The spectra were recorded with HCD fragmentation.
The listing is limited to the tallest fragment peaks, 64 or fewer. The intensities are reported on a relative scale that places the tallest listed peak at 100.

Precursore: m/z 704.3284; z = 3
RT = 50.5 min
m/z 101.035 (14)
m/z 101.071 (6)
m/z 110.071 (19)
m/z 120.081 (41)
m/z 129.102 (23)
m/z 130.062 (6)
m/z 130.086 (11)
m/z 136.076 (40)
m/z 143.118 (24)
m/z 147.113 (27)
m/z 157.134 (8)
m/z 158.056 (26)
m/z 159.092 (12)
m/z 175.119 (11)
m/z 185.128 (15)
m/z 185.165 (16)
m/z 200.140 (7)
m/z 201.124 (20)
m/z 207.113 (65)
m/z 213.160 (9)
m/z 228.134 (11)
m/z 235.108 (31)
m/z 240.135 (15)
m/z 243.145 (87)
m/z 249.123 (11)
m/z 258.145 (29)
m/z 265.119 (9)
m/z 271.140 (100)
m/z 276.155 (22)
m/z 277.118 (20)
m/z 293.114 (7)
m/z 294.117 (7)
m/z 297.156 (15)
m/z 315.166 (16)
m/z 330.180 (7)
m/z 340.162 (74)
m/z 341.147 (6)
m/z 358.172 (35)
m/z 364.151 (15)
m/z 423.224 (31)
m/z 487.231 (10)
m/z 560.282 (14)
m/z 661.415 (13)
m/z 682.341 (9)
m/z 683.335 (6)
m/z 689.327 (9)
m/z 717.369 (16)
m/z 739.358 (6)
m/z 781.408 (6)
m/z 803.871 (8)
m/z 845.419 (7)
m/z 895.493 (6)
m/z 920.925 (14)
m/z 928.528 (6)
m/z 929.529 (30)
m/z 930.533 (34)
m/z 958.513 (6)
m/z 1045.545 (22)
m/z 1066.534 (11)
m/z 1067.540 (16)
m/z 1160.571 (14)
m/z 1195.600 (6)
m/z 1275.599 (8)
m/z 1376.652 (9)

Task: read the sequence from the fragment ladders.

The neutral mass calculated from the precursor m/z 704.3284 and charge 3+ is 2109.963 Da.

The y series is read from the C-terminus and starts from water plus a proton (19.018):
y1 147.113: +128.095 = K
y2 276.155: +129.042 = E
y3 423.224: +147.069 = F
y4 560.282: +137.058 = H
y5 689.327: +129.045 = E
y7 958.513: +269.186 = a gap, perhaps L/I + R
y8 1045.545: +87.032 = S
y9 1160.571: +115.026 = D
y10 1275.599: +115.028 = D
y11 1376.652: +101.053 = T
From the last y ion to the intact peptide (MH+): 734.32 = a gap of unknown composition

For the b series, read from the N-terminus and start from a proton (1.007):
b1 101.035: +100.028 = G with the terminal +43.01
b2 158.056: +57.021 = G
b3 271.140: +113.084 = L/I
b4 358.172: +87.032 = S

From b 358.172, y 1376.652 and the neutral mass: 377.15 = a gap of unknown composition

Result: (+43.01)-GGLS<377.15>TDDS<269.186>EHFEK, incomplete where a mass is shown. Read L as L or I.

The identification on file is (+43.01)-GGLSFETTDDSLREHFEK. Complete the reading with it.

377.15: FET, 377.159 by calculation
269.186: LR, 269.185 by calculation
The peptide's calculated mass is 2109.960 Da.

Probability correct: 99%
Peaks accounted for: y1 (147.11), y2 (276.16), y3 (423.22), y4 (560.28), y5 (689.33), y7 (958.51), y8 (1045.55), y9 (1160.57), y10 (1275.60), y11 (1376.65), y12++ (739.36), y13++ (803.87), y15++ (920.93), b1 (101.04), b2 (158.06), b3 (271.14), b4 (358.17), y1-H2O (129.10), y1-NH3 (130.09), y2-H2O (258.15), b4-H2O (340.16), b5-H2O (487.23), a2 (130.06), a3 (243.15), a4 (330.18), int. LS (201.12), int. SF-CO (207.11), int. SF (235.11), int. FE-CO (249.12), int. FE (277.12), int. SFE (364.15), H immonium (110.07), F immonium (120.08)